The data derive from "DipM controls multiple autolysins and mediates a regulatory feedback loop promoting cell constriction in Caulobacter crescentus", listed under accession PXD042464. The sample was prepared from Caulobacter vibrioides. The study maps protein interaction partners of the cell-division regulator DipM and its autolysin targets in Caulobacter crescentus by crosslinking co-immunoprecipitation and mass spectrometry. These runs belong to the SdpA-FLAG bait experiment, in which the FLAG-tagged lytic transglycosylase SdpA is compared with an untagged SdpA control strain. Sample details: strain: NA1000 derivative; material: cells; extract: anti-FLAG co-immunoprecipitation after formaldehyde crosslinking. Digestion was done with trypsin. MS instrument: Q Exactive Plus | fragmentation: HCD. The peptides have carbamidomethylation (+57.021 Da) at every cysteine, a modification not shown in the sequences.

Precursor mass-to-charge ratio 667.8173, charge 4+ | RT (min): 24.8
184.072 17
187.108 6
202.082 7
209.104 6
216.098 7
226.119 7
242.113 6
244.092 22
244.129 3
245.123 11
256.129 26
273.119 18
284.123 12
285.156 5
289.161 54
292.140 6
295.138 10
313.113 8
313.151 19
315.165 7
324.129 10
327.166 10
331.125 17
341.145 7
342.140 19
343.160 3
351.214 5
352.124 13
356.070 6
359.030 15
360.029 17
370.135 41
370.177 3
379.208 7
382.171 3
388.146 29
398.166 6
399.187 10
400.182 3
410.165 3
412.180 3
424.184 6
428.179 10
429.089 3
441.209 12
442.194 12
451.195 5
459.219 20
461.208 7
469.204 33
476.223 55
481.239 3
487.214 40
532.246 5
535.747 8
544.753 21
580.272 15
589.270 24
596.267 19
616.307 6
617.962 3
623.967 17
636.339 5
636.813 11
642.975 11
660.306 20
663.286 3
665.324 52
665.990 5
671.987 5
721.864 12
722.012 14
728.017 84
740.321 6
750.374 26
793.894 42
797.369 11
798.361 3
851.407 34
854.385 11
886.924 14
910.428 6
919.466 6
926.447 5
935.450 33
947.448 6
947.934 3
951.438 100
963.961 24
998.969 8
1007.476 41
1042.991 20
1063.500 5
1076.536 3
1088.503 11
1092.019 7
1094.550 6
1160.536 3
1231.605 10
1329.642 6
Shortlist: {"GSGADVPASGPADSGLGLAHPGHAGAGDGGR": "very strong"}
PTMs: none; Monoisotopic mass: 2667.2386 Da; Precursor error: +0.6 ppm; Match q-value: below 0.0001; Protein's organism: Caulobacter vibrioides; Observed mass: 2667.240 Da; Residues whose order the peaks leave open: G1-G3, G27-D28, G29-R31
Peak annotations: 951.438 y11, 728.017 y25 3+, 476.223 y11 2+, 289.161 y3, 665.324 y15 2+, 793.894 y18 2+, 370.135 b5-H2O, 1007.476 y23 2+, 487.214 b6, 851.407 y19 2+, 935.450 y21 2+, 469.204 b6-H2O, 388.146 b5, 750.374 y17 2+, 256.129 int PAS, 589.270 y7, 963.961 y22 2+, 244.092 int GAD, 544.753 y12 2+, 660.306 y8, 1042.991 y24 2+, 459.219 a6, 313.151 int PASG, 273.119 b4, 623.967 y21 3+, 184.072 b3-H2O, 331.125 int SGAD, 580.272 y13 2+, 886.924 y20 2+, 721.864 y16 2+, 284.123 int PAD, 854.385 y10, 797.369 y9, 1088.503 y12, 636.813 y14 2+, 245.123 a4, 642.975 y22 3+, 295.138 y7 2+, 428.179 int PADSG, 399.187 y9 2+, 998.969 y23-NH3 2+, 535.747 y12-H2O 2+, 315.165 int SGLG, 216.098 int SGA, 202.082 b3, 461.208 y5, 379.208 int GLAH, 341.145 int GPAD, 226.119 int GPA, 209.104 int AH, 242.113 int SGP, 292.140 int HPG, 1329.642 y15, 926.447 y21-H2O 2+, 671.987 y23 3+, 532.246 y6, 343.160 int GADV, 481.239 int PASGPA